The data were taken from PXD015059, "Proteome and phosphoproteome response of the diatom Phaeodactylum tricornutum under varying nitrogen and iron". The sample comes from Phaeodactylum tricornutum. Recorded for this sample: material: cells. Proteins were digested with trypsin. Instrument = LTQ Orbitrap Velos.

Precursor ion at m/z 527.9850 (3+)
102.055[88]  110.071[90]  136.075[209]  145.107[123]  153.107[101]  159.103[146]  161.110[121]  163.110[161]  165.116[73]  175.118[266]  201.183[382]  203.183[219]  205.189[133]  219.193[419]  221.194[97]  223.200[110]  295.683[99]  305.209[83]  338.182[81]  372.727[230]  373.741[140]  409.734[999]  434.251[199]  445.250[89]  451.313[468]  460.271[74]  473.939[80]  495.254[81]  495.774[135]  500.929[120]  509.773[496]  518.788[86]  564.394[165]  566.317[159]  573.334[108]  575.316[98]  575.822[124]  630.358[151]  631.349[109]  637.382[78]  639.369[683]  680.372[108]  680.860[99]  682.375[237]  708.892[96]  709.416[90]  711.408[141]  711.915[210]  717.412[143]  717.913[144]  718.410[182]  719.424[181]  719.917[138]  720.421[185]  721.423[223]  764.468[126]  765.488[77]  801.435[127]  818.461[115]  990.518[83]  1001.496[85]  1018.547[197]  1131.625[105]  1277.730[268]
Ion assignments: 451.313 (y(1) +K(+304.21)); 564.394 (y(2) +L); 764.468 (y(4) +AE); 434.251 (b(1) +(+304.21)-E); 295.683 (b(2)++ +R); 818.461 (b(4) +LD); 409.734 (b(4)++); 445.250 (b(5)++ +A); 1018.547 (b(6) +E); 509.773 (b(6)++); 1131.625 (b(7) +L); 566.317 (b(7)++); 373.741 (y(4)-H2O++); 573.334 (b(2)-NH3); 801.435 (b(4)-NH3); 1001.496 (b(6)-NH3); 102.055 (imm(E)); 305.209 (tag ion)
Candidate peptides:
- (+304.21)-ERLDAELK(+304.21)	near certain, 99%
Mods: an iTRAQ 8-plex tag on the N-terminus and an iTRAQ 8-plex tag on K8 | Chemical formula: C55[13C]14H120N18[15N]2O21 | Theoretical neutral mass: 1580.9347 Da | Backbone bonds with an ion: 6 of 7 | Taxon: Phaeodactylum tricornutum | Neutral mass: 1580.933 Da | Stretches of unproven order: L3-D4